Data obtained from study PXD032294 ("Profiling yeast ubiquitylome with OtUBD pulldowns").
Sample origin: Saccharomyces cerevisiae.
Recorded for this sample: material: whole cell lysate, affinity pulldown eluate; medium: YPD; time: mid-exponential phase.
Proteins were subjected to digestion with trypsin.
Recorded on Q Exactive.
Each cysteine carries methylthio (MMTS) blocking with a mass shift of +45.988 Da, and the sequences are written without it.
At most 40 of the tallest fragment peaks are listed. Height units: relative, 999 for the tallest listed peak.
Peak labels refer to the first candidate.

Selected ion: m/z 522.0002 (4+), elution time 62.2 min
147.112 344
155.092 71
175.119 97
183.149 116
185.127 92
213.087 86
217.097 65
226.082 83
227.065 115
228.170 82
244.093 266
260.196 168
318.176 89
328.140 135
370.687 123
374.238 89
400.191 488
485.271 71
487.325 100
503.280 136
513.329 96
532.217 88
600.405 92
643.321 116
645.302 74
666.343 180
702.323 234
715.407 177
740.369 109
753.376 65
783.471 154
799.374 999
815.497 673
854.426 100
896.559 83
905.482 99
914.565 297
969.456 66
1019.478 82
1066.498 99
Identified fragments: 147.112 y1 | 260.196 y2 | 374.238 y3 | 503.280 y4 | 666.343 y5 | 753.376 y6 | 854.426 y7 | 969.456 y8 | 1066.498 y9 | 1019.478 b8 | 485.271 y4-H2O
Sequence: FNNHQQLHPDTSYENIK, high
Modifications: none
Molecular formula: C91H133N27O30
Protein match: Arrestin-related trafficking adapter 3 (ALY2, P47029)
Residues: 476-492
Species: Saccharomyces cerevisiae
Stretches of unproven order: F1-H8